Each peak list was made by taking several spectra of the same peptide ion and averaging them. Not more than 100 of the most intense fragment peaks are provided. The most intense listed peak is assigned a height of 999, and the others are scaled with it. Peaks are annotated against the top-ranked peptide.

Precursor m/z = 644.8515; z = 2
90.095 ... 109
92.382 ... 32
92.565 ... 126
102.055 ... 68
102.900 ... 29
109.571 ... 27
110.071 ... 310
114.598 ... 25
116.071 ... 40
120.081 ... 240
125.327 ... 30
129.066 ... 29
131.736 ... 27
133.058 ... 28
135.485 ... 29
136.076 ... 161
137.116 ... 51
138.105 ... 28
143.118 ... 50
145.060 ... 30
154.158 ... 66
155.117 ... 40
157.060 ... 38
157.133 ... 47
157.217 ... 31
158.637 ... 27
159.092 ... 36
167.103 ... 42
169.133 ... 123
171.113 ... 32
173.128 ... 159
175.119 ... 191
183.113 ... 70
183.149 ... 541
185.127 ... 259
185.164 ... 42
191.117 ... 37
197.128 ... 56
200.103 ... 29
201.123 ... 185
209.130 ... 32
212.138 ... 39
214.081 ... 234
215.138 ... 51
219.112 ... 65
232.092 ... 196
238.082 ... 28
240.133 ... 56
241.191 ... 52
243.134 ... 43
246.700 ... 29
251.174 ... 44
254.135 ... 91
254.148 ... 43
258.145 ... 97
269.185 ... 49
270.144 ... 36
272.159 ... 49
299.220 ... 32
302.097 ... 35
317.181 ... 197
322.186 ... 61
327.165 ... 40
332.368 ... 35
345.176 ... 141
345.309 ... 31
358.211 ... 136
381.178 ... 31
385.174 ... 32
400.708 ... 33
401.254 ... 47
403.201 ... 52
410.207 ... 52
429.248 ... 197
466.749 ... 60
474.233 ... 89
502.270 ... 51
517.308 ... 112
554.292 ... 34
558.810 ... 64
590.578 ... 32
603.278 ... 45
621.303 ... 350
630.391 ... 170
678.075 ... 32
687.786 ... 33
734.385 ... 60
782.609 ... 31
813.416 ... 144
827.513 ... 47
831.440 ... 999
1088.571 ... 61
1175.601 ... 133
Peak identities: 185.127 y1 +R(+10.01), 272.159 y2 +S, 403.201 y3 +M, 474.233 y4 +A, 621.303 y5 +F, 734.385 y6 +I, 831.440 y7 +P, 1088.571 y10 +SGL, 1175.601 y11 +S, 201.123 b2 +IS, 345.176 b4 +SG, 254.148 y2-H2O, 183.113 b2-H2O, 270.144 b3-H2O, 327.165 b4-H2O, 173.128 a2, 317.181 a4, 214.081 internal SSG-H2O, 232.092 internal SSG, 240.133 internal SGL-H2O, 258.145 internal SGL, 358.211 internal PIF, 429.248 internal PIFA, 120.081 imm(F)
ID: ISSGLPIFAMSR(+10.01) (high, 99%)
Mods: a heavy SILAC label on R12; Molecular formula: C51[13C]6H95N11[15N]4O16S; Protein's organism: Escherichia coli

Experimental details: Species: Escherichia coli. Dissociation method: HCD.